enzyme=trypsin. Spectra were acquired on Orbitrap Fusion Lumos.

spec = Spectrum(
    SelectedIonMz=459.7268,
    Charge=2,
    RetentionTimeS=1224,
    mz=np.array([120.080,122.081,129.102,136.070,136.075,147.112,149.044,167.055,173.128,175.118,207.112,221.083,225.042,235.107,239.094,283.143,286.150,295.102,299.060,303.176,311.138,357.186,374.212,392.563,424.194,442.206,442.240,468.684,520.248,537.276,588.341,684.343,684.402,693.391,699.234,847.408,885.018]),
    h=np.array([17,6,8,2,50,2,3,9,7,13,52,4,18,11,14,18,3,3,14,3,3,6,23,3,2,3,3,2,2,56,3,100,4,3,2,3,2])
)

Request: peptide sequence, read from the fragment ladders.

Precursor m/z 459.7268, charge 2+, neutral mass 917.439 Da.

y fragments, read from the C-terminus, starting with one water and one proton (19.018):
y1 175.118: +156.100 = R
y2 303.176: +128.058 = Q
y3 374.212: +71.036 = A
y4 537.276: +163.064 = Y
y5 684.343: +147.067 = F
y6 847.408: +163.065 = Y
Step from the final y ion to the whole peptide (MH+): 71.04 = A

The peptide that matches is AYFYAQR, with a calculated mass of 917.440 Da.

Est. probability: 99%
Ion assignments:
684.343	y5
537.276	y4
207.112	a2
136.075	Y immonium
374.212	y3
283.143	internal YF-28
120.080	F immonium
175.118	y1
235.107	b2
357.186	y3-17
311.138	internal YF
847.408	y6
286.150	y2-17
303.176	y2
520.248	y4-17